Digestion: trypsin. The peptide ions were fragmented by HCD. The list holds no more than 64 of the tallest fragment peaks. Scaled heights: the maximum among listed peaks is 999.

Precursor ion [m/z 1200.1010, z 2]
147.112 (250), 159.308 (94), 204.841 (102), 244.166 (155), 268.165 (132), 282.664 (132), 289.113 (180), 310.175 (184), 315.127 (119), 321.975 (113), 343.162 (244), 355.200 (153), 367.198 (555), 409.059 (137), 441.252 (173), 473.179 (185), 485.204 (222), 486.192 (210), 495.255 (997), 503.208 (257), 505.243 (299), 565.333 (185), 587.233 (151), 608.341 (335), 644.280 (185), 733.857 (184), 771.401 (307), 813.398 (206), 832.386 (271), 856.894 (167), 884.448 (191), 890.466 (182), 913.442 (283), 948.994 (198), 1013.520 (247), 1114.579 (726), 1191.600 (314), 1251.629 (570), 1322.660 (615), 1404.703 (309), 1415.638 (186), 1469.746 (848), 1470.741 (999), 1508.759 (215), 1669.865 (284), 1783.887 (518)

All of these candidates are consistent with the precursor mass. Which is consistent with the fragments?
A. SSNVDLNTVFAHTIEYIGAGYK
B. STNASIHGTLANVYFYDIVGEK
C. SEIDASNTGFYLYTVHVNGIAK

A - SSNVDLNTVFAHTIEYIGAGYK.

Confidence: 99%
Marked peaks: 147.112 [y1]; 289.113 [b3]; 310.175 [y2]; 343.162 [DLN internal]; 367.198 [y3]; 485.204 [b5-H2O]; 486.192 [b5-NH3]; 495.255 [y5]; 503.208 [b5]; 608.341 [y6]; 771.401 [y7]; 913.442 [b9-NH3]; 948.994 [y17++]; 1013.520 [y9]; 1114.579 [y10]; 1191.600 [parent-NH3++]; 1251.629 [y11]; 1322.660 [y12]; 1469.746 [y13]; 1470.741 [y13 isotope]; 1669.865 [y15]; 1783.887 [y16]